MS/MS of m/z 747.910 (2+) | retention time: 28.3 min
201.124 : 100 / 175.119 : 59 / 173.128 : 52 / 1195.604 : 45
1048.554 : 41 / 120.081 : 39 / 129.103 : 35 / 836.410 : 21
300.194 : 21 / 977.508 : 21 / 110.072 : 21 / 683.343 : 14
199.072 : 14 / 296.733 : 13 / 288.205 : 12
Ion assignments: 120.081 immonium F, 173.128 a2, 175.119 y1, 201.124 b2, 300.194 b3, 977.508 y8, 1048.554 y9, 1195.604 y10
Peptide: SLVFANSISC[Carbamidomethyl]IKR
How sure: high, 90%
PTMs: carbamidomethylation on C10 | Monoisotopic mass: 1493.8024 Da | Share of listed intensity explained: 74% | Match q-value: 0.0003 | Species: Homo sapiens | Residues the ladder does not order: S1-L2, N6-K12

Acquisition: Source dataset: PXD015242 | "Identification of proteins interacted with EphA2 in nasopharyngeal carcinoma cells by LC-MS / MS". The biological material was derived from Homo sapiens. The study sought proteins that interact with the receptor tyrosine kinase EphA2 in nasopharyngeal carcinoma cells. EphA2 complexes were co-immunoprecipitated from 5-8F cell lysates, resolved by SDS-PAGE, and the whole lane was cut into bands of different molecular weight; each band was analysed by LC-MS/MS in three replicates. Experimental condition: strain: 5-8F nasopharyngeal carcinoma cell line; material: cell lysate; health: nasopharyngeal carcinoma; extract: anti-EphA2 co-immunoprecipitate, SDS-PAGE in-gel tryptic digest. Digestion protease: trypsin. MS/MS on Q Exactive, fragmentation by HCD.